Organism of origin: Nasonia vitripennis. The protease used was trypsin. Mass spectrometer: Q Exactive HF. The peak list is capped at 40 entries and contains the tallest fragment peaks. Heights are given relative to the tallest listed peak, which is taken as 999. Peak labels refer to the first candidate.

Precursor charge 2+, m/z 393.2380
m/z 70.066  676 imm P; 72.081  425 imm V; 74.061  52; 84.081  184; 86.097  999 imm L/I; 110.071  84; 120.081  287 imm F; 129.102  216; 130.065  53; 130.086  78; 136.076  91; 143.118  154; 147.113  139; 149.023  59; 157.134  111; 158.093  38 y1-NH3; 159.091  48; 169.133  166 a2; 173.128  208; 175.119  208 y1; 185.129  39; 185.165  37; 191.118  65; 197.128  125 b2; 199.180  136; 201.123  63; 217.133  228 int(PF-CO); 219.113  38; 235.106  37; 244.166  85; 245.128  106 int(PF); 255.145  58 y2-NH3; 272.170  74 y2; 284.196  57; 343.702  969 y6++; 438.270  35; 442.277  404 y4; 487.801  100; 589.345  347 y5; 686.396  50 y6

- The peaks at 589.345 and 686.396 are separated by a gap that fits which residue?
  The separation is 97.051, consistent with proline (P) at residue mass 97.053.

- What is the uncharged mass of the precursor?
  In daltons, 784.461, from (m/z − 1.00728) × 2.

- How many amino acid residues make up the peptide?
  7 residues long.

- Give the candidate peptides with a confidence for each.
  * VPFGIPR (prob. 99%)

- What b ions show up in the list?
  b2.

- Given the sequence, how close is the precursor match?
  Compared with the calculated m/z (393.2371), the error amounts to +2.4 ppm.